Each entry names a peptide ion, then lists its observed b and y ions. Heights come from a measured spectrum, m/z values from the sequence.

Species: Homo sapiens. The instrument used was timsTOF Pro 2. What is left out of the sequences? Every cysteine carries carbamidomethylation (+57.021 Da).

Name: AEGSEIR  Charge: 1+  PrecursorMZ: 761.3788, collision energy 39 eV
474.183[100][b5]  561.299[62][y5]
587.267[56][b6]  258.108[46][b3]
288.203[46][y2]  417.246[38][y3]
345.140[36][b4]

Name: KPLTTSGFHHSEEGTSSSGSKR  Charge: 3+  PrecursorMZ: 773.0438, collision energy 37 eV
553.791[100][b10^2+]  597.307[100][b11^2+]
888.898[99][y17^2+]  969.515[80][b9]
939.422[75][y18^2+]  1485.668[63][y14]
339.239[60][b3]  989.946[59][y19^2+]
628.366[58][b6]  661.828[55][b12^2+]
1095.015[55][y21^2+]  606.279[53][y12^2+]
674.808[49][y13^2+]  1046.488[46][y20^2+]
1211.550[45][y12]  621.331[37][y6]
832.456[37][b8]  1072.006[34][b21^2+]
534.299[33][y5]  935.932[33][b18^2+]
708.363[31][y7]  995.475[30][y10]
743.337[25][y14^2+]  866.433[16][y9]
541.334[13][b5]

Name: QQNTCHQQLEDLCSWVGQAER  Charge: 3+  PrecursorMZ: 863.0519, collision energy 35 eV
257.124[100][b2]  1092.489[78][y9]
560.279[77][y5]  1382.575[74][b11]
1014.439[68][b16^2+]  748.333[58][b12^2+]
845.426[58][y7]  932.458[55][y8]
634.278[49][b10^2+]  1449.643[43][y12]
375.199[41][y3]  659.347[41][y6]
449.185[35][b7^2+]  304.162[33][y2]
546.748[32][y9^2+]  1320.600[28][y11]
423.217[24][y7^2+]  691.791[22][b11^2+]
513.215[21][b8^2+]  1138.506[11][b9]
632.246[9][b5]  828.349[9][b13^2+]
845.896[9][y14^2+]  1205.573[9][y10]
1267.548[9][b10]  1562.727[9][y13]

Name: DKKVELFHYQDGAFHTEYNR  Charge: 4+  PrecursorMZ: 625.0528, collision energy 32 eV
892.892[100][y14^2+]  682.315[89][y5]
499.277[81][b8^2+]  669.297[72][y11^2+]
410.191[60][y6^2+]  547.754[59][y9^2+]
519.244[51][y8^2+]  581.268[49][y4]
1500.650[35][y12]  471.293[32][b4]
1209.528[32][y10]  819.374[27][y6]
483.725[19][y7^2+]

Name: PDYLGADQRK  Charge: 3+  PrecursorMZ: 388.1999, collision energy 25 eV
546.256[100][b5]  309.172[95][y5^2+]
431.272[87][y3]  674.358[66][y6]
475.756[63][y8^2+]  376.150[58][b3]
546.299[47][y4]  617.337[45][y5]
394.225[34][y7^2+]  303.214[25][y2]
787.442[23][y7]  489.234[16][b4]
533.270[8][y9^2+]

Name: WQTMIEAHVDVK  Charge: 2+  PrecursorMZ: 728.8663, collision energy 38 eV
315.145[100][b2]  547.233[36][b4]
416.193[29][b3]  1041.540[29][y9]
1142.587[29][y10]  910.499[28][y8]
668.373[27][y6]  1211.551[22][b10]
797.415[22][y7]  1270.646[20][y11]
361.208[18][y3]  597.336[6][y5]
997.456[6][b8]  460.277[5][y4]

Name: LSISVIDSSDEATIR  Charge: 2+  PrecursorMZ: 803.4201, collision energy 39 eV
288.203[100][y2]  500.308[91][b5]
878.421[72][y8]  704.357[59][y6]
314.207[57][b3]  1318.637[54][b13]
993.448[47][y9]  1106.532[37][y10]
1292.633[30][y12]  401.239[29][b4]
1205.601[26][y11]  791.389[16][y7]

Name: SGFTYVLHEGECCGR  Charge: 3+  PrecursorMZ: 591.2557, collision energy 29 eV
690.798[100][b12^2+]  867.308[94][y7]
738.266[77][y6]  502.687[70][y8^2+]
690.295[67][y11^2+]  740.819[60][y12^2+]
559.229[40][y9^2+]  1004.367[40][y8]
556.240[39][b5]  814.353[36][y13^2+]
552.202[30][y4]  799.324[28][b14^2+]
392.171[24][y3]  1117.451[24][y9]
1216.520[16][y10]  1380.589[15][b12]
1379.583[14][y11]  681.244[13][y5]
608.763[12][y10^2+]  610.783[12][b11^2+]
655.309[12][b6]  842.864[12][y14^2+]
292.129[11][b3]  393.177[10][b4]
546.261[7][b10^2+]

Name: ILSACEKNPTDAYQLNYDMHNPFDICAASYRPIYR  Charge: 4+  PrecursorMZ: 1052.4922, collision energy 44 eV
1252.068[100][y20^2+]  1308.610[94][y21^2+]
796.375[90][b14^2+]  548.319[87][y4]
916.456[87][b8]  1056.001[72][y17^2+]
1114.504[66][b19^2+]  1113.515[62][y18^2+]
732.345[58][b13^2+]  864.930[56][y14^2+]
852.917[52][b15^2+]  1048.983[49][b18^2+]
921.951[35][y15^2+]  1013.508[31][b9]
674.318[30][b6]  1489.689[30][y24^2+]
1114.556[23][b10]  628.814[14][y10^2+]
685.356[14][y11^2+]  1240.054[14][b21^2+]

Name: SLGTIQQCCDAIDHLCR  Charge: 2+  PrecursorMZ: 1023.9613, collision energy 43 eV
335.150[100][y2]  884.441[88][y7]
700.320[44][y5]  728.394[41][b7]
1575.646[41][y12]  448.234[36][y3]
1447.588[29][y11]  1159.498[19][y9]
1163.482[19][b10]  600.335[17][b6]
888.424[17][b8]

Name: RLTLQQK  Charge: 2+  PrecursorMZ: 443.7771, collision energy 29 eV
612.383[100][b5]  516.314[41][y4]
484.324[39][b4]  740.441[27][b6]
270.192[23][b2]  371.240[8][b3]

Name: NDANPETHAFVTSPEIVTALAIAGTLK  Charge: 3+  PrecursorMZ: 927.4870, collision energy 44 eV
260.197[100][y2]  862.400[93][b16^2+]
857.545[84][y9]  786.508[71][y8]
1196.533[57][b11]  415.157[54][b4]
673.424[51][y7]  1683.989[46][y17]
742.440[44][y15^2+]  361.245[41][y3]
549.236[41][b10^2+]  1584.921[39][y16]
301.114[35][b3]  418.266[35][y4]
1090.037[31][b21^2+]  1057.662[30][y11]
602.387[26][y6]  489.303[21][y5]
958.593[21][y10]  1240.673[21][y24^2+]
1396.841[21][y14]  1097.465[21][b10]
1299.788[20][y13]  911.934[18][b17^2+]
698.924[11][y14^2+]  805.858[10][b15^2+]
1170.746[9][y12]  1384.613[9][b13]

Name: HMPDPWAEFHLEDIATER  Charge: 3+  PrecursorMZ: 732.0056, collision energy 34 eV
1359.654[100][y11]  1430.691[95][y12]
963.455[91][y16^2+]  481.186[88][b4]
715.849[84][y12^2+]  1230.611[74][y10]
589.330[64][y5]  476.246[45][y4]
1028.975[45][y17^2+]  542.275[43][y9^2+]
857.415[43][y14^2+]  269.107[38][b2]
946.484[24][y8]  704.357[19][y6]
1083.543[19][y9]  833.400[17][y7]

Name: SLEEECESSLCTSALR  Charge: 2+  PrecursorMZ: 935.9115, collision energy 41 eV
330.166[100][b3]  446.272[68][y4]
359.240[63][y3]  820.435[49][y7]
707.350[41][y6]  459.209[39][b4]
1164.473[38][b10]  964.356[38][b8]
994.499[38][y9]  907.467[30][y8]
1283.572[26][y11]  288.203[25][y2]
547.320[22][y5]  877.324[19][b7]
1512.583[16][b13]  1123.541[12][y10]
588.251[11][b5]  1425.551[11][b12]
201.123[10][b2]  748.282[10][b6]
1051.388[9][b9]  1324.503[9][b11]
1412.615[9][y12]  1541.657[9][y13]